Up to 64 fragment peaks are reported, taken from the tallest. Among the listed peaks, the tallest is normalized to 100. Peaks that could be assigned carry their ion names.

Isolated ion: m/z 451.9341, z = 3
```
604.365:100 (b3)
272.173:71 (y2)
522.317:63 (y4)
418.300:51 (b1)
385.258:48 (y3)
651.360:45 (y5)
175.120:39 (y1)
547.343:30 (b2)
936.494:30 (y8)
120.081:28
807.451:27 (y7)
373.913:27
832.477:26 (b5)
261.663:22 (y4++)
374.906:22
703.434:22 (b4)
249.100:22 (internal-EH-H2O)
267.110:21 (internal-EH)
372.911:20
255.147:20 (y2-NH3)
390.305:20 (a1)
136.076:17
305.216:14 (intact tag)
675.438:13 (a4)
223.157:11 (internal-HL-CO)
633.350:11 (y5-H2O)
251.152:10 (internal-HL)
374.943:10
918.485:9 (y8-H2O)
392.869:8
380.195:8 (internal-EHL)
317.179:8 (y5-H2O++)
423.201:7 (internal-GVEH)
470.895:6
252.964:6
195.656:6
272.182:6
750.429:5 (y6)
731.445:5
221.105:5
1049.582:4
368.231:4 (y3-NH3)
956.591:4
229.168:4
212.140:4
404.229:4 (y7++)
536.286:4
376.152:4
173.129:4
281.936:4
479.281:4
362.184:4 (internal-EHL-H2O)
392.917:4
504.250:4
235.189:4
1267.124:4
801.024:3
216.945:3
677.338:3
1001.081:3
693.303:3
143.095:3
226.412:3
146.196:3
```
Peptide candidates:
1. (+304.21)-IEGVEHLPR - 0.99
Modifications: a TMTpro tag on the N-terminus; Elemental formula: C54[13C]7H101N15[15N]2O17; Explained intensity: 76%; Cleavages seen: 8 of 8; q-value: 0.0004; Neutral mass: 1352.780 Da; Order not fixed by the main ion series: none

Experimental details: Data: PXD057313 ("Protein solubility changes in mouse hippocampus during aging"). This sample is of Mus musculus origin. Experimental condition: run type: fraction series; material: hippocampus; fraction: 34. The proteins were cleaved with trypsin. For these measurements the instrument was Orbitrap Exploris 480 and fragmentation was done by HCD.